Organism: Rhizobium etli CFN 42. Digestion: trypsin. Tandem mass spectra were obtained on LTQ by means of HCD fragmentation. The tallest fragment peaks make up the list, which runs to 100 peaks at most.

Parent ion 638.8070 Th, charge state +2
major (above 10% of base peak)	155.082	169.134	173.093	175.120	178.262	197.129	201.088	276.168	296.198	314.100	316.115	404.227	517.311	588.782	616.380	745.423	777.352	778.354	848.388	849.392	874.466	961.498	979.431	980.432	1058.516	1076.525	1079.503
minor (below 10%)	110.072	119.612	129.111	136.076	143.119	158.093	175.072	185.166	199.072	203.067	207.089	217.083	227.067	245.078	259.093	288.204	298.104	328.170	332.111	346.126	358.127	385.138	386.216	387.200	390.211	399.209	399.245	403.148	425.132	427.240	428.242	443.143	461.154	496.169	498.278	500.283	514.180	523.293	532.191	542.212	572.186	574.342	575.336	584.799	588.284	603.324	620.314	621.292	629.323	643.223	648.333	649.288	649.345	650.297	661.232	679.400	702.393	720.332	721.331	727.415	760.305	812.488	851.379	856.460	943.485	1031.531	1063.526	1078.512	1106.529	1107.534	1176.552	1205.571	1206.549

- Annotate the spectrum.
  y1 +R at 175.12; y2 +T at 276.17; y3 +Q at 404.23; y4 +I at 517.31; y5 +V at 616.38; y6 +E at 745.42; y7 +E at 874.47; y8 +S at 961.50; y9 +D at 1076.53; y10 +E at 1205.57; b2 +AE at 201.09; b3 +D at 316.12; b4 +S at 403.15; b5 +E at 532.19; b6 +E at 661.23; b7 +V at 760.31; y1-NH3 at 158.09; y3-H2O at 386.22; y3-NH3 at 387.20; y4-NH3 at 500.28; y6-H2O at 727.42; y7-H2O at 856.46; y8-H2O at 943.49; y9-H2O at 1058.52; b3-H2O at 298.10; b4-H2O at 385.14; b5-H2O at 514.18; b6-H2O at 643.22; a2 at 173.09; internal DS-CO at 175.07; internal SE-H2O at 199.07; internal DS at 203.07; internal SE at 217.08; internal ED-H2O at 227.07; internal ED at 245.08; internal EE at 259.09; internal EDS-H2O at 314.10; internal EDS at 332.11; internal SEE at 346.13; internal EDSE at 461.15

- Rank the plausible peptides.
  AEDSEEVIQTR (high)